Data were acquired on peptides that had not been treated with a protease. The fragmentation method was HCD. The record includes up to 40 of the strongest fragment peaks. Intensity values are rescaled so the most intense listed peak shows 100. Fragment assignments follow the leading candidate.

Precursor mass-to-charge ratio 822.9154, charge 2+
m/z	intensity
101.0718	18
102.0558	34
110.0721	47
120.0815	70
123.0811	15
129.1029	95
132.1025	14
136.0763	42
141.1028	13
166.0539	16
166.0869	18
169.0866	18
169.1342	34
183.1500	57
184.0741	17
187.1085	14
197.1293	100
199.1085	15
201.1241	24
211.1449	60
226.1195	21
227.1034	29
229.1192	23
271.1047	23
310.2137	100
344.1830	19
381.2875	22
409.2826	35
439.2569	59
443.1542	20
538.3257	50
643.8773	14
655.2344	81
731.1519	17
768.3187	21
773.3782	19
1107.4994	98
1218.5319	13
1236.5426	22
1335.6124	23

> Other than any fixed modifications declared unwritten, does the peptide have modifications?
None.

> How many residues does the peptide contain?
Residues: 15.

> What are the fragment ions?
y2 +HD (271.1047), y4 +GD (443.1542), y6 +PD (655.2344), y7 +L (768.3187), y10 +PEI (1107.4994), y11 +E (1236.5426), y12 +V (1335.6124), y14^2 +PI (773.3782), b2 +VP (197.1293), b3 +I (310.2137), b4 +V (409.2826), b5 +E (538.3257), y11-18 (1218.5319), a2 (169.1342), a4 (381.2875), internal-PI-28 (183.1500), internal-EP-28 (199.1085), internal-VE-28 (201.1241), internal-PI (211.1449), internal-EP (227.1034), internal-VE (229.1192), internal-PIVE (439.2569), imm. E (102.0558), imm. H (110.0721)

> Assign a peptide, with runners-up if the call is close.
#1 VPIVEPEILPDGDHD (confidence 0.99)